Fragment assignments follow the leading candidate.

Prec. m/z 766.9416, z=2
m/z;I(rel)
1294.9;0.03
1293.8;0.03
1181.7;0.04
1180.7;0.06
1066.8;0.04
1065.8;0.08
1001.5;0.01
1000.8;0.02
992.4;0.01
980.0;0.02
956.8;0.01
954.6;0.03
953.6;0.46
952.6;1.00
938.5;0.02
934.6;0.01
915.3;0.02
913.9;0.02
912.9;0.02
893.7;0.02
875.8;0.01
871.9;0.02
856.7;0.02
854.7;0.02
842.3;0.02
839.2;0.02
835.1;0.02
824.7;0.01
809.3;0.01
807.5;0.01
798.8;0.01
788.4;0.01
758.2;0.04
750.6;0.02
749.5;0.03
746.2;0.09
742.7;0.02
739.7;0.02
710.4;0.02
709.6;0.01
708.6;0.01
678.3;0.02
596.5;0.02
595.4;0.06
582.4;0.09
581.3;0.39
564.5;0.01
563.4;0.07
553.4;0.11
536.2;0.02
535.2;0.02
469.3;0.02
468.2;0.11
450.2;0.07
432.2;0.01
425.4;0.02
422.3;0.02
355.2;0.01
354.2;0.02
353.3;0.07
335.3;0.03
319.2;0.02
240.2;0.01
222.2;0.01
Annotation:
595.4,y5
952.6,y8
1065.8,y9
1180.7,y10
1293.8,y11
353.3,b3
468.2,b4
581.3,b5
938.5,b8
335.3,b3-H2O
450.2,b4-H2O
563.4,b5-H2O
553.4,a5
758.2,precursor-H2O²⁺
354.2,b3 M+1
469.3,b4 M+1
564.5,b5-H2O M+1
582.4,b5 M+1
596.5,y5 M+1
953.6,y8 M+1
1066.8,y9 M+1
1181.7,y10 M+1
Match: [Gln->pyro-Glu]-QKLDIPFIYLTAK (99%)
Theoretical neutral mass: 1531.8650 Da
Error: +2.4 ppm
Intensity explained: 78%
Residues the ladder does not order: Q1-K2, P6-I8, Y9-K13

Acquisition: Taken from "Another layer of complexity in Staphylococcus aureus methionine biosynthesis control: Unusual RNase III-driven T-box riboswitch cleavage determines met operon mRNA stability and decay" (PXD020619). Biological source: Staphylococcus aureus subsp. aureus str. Newman. Sample details: strain: Newman; material: cells; medium: chemically defined medium without methionine; treatment: methionine addition after methionine deprivation; dose: 10 mM methionine; time: 240 min after methionine addition; method: Orbitrap Elite, label-free. The digesting enzyme was trypsin. Frag. method: CID. Low-resolution MS/MS; allow 0.5 m/z on fragment masses.